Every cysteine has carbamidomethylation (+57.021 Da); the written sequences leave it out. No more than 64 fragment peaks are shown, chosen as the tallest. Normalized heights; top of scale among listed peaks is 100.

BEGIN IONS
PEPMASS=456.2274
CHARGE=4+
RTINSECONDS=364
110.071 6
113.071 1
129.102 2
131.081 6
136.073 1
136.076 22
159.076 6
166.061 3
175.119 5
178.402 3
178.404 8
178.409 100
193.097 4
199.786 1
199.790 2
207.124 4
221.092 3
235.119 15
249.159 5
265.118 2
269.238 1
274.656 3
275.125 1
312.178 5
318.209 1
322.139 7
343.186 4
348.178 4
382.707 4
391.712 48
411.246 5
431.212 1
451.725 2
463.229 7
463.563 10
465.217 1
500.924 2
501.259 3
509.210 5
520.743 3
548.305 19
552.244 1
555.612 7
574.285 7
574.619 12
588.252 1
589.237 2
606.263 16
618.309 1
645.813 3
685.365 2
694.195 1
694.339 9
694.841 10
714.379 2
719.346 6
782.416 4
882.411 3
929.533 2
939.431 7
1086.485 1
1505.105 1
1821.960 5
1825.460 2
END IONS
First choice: TGYLPHQQDPHHVHR (99%)
Formula: C80H116N28O22
Calculated mass: 1820.8819 Da
Explained intensity: 50%
Protein: DmX-like protein 1 (DMXL1, Q9Y485)
Position in protein: 331-345
Taxon: Homo sapiens
Order not shown by the fragments: H6-Q8
Fragment ions:
- H immonium, 110.071
- a2, 131.081
- Y immonium, 136.076
- b2, 159.076
- y1, 175.119
- y4++, 274.656
- y2, 312.178
- b3, 322.139
- y5++, 343.186
- y6++, 391.712
- y3, 411.246
- precursor-H2O++++, 451.725
- b8++, 463.229
- y12+++, 500.924
- y12+++ M+1, 501.259
- HQQD internal, 509.210
- b9++, 520.743
- y4, 548.305
- y14+++, 574.285
- y14+++ M+1, 574.619
- PHQQD internal, 606.263
- y10++, 645.813
- y5, 685.365
- y11++, 694.339
- y11++ M+1, 694.841
- y6, 782.416

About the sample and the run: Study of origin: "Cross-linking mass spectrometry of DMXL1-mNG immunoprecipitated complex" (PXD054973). The sample analysed here came from Homo sapiens. The enzyme used for digestion was trypsin. MS/MS on Orbitrap Fusion Lumos, fragmentation by HCD.